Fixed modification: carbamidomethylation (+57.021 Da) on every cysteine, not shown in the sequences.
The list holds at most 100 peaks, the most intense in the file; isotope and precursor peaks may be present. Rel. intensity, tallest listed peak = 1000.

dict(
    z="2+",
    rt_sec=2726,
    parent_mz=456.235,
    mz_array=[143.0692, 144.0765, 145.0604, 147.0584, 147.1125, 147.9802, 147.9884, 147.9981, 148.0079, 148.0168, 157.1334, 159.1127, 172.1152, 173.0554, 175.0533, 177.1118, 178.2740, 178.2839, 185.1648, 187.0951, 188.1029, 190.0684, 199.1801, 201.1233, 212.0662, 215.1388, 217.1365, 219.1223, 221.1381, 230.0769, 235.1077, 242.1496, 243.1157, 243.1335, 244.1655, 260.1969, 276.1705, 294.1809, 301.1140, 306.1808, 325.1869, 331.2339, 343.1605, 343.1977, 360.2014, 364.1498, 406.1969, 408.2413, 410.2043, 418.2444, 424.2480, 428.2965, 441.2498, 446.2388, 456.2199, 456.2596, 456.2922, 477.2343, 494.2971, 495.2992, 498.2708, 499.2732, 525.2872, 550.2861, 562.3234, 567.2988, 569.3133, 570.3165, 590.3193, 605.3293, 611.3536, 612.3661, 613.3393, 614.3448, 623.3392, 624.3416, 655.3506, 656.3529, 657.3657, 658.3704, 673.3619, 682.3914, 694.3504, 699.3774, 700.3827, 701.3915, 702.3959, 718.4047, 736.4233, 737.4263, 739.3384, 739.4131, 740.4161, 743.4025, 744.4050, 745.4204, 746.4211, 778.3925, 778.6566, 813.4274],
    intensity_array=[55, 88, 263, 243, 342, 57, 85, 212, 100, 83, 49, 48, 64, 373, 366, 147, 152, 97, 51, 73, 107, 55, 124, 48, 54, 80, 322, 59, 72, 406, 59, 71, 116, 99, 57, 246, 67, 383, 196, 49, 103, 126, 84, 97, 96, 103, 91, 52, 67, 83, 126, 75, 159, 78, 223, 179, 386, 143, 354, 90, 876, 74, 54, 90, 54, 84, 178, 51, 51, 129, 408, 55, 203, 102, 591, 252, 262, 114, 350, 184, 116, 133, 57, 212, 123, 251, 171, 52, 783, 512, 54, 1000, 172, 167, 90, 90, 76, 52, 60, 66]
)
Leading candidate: [+43.0058]-EGALGFFK (probable, 90%)
Modifications: carbamylation on the N-terminus
Chemical formula: C43H62N10O12
Monoisotopic mass: 910.4549 Da
Matched intensity: 30%
Bonds covered: 7 of 7
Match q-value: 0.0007
Protein: Mitochondrial thiamine pyrophosphate carrier (SLC25A19, Q9HC21)
Location: 276-283
Protein's organism: Homo sapiens
Observed mass: 910.455 Da
Order not fixed by the main ion series: none
Ion assignments: 145.06 (a1), 147.11 (y1), 173.06 (b1), 212.07 (b2-H2O), 230.08 (b2), 242.15 (internal GAL), 276.17 (y2-H2O), 294.18 (y2), 301.11 (b3), 306.18 (y5²⁺), 441.25 (y3), 498.27 (y4), 499.27 (y4 isotope), 611.35 (y5), 682.39 (y6), 739.41 (y7), 740.42 (y7 isotope)

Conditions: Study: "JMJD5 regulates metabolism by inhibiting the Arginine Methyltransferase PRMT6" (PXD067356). Organisms in this study: Homo sapiens and Mus musculus. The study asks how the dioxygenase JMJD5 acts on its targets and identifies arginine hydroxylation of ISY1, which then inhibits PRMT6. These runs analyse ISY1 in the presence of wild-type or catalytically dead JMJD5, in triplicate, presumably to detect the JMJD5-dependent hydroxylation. The sample was digested using trypsin. The instrument in this experiment was Orbitrap Fusion Lumos; ions were fragmented by HCD.